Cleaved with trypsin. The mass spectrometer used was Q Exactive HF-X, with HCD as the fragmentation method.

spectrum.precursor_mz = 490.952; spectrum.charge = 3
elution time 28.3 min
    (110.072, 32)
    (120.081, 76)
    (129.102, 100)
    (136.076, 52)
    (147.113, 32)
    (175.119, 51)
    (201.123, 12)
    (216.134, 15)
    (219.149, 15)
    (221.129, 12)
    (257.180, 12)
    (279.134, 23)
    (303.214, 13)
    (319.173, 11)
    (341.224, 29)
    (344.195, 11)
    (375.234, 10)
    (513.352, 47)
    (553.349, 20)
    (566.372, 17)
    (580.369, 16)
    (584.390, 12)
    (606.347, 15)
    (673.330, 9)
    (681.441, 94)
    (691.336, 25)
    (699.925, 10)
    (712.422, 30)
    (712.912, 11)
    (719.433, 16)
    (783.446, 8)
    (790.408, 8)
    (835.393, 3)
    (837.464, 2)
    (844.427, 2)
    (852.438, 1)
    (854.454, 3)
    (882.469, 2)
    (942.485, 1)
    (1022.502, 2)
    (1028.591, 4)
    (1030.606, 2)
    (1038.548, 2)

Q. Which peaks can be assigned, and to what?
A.
m/z 129.102: y1-H2O
m/z 681.441: y6
m/z 136.076: imm. Y
m/z 513.352: y4
m/z 147.113: y1
m/z 341.224: y6^2
m/z 691.336: b6
m/z 216.134: b2
m/z 303.214: y2
m/z 257.180: y4^2
m/z 221.129: b4^2
m/z 584.390: y5
m/z 344.195: b3
m/z 673.330: b6-H2O
m/z 790.408: b7
m/z 1030.606: y9

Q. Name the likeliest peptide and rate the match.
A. SKQPSYVPAPLRK
Match probability: 0.99

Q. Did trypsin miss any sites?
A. Yes: after K2 and R12 (2 in all).